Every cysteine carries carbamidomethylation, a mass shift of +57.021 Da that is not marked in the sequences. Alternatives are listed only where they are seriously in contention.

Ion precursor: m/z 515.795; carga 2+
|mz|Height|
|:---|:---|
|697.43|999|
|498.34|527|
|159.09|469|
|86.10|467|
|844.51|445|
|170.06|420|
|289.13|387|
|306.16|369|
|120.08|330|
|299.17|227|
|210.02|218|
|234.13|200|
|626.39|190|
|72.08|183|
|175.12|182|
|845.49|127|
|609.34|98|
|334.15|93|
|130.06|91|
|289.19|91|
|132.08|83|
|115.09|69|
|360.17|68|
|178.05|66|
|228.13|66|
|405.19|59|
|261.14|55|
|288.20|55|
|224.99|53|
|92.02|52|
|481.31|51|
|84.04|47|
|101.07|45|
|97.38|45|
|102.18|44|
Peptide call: WFAQPLLR - 99%
Molecular formula: C51H75N13O10
Cleavages seen: 6 of 7
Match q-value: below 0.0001
Protein match: biotin carboxylase (RAM_21220, A0A9R0NY31)
Precursor neutral mass: 1029.575 Da
Order not shown by the fragments: P5-L6
Interpreted peaks:
84.04 → imm. Q-NH3
86.10 → imm. L/I
101.07 → imm. Q
120.08 → imm. F
159.09 → imm. W
175.12 → y1
288.20 → y2
306.16 → a2
334.15 → b2
405.19 → b3
481.31 → y4-NH3
498.34 → y4
626.39 → y5
697.43 → y6
844.51 → y7

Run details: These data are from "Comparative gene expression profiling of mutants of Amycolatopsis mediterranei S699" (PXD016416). Source species: Amycolatopsis mediterranei S699. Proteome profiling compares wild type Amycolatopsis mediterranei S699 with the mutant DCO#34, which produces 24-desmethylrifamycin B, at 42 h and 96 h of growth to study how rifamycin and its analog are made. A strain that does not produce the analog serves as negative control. The sample: material: cells. Digested with trypsin. Spectra from Q Exactive.